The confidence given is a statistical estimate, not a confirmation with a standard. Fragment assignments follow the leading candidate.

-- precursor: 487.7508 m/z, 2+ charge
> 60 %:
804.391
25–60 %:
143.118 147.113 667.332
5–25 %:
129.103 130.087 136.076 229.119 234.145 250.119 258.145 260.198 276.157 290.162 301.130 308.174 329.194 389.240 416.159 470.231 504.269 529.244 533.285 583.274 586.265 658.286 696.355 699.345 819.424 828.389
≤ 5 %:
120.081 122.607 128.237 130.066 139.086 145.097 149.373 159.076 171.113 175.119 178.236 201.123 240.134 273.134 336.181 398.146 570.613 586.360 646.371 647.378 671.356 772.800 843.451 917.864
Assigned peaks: 147.113 -> y_1 +K, 276.157 -> y_2 +E, 389.240 -> y_3 +I, 504.269 -> y_4 +D, 667.332 -> y_5 +Y, 804.391 -> y_6 +H, 171.113 -> b_2 +GL, 308.174 -> b_3 +H, 586.265 -> b_5 +YD, 699.345 -> b_6 +I, 828.389 -> b_7 +E, 129.103 -> y_1-H2O, 130.087 -> y_1-NH3, 258.145 -> y_2-H2O, 290.162 -> b_3-H2O, 143.118 -> a_2, 671.356 -> a_6, 201.123 -> int. DI-CO, 229.119 -> int. DI, 273.134 -> int. HY-CO, 301.130 -> int. HY, 416.159 -> int. HYD, 529.244 -> int. LHYD, 136.076 -> imm. Y
Shortlist:
1. GLHYDIEK: 0.99
Modifications: none | Elemental formula: C44H67N11O14 | Calculated mass: 973.4869 Da | Precursor error: +0.2 ppm | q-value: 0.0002 | Neutral mass: 973.487 Da

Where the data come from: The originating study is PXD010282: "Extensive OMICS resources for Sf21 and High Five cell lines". The study's record names Spodoptera frugiperda and Trichoplusia ni. Recorded for this sample: strain: High Five; material: cells; extract: tryptic peptides, high pH reversed-phase prefractionated; method: MaxQuant Andromeda peak list, HCD FTMS. The protease here was trypsin. These are deconvoluted peaks, so an ion of higher charge, the precursor included, can appear at its 1+ m/z.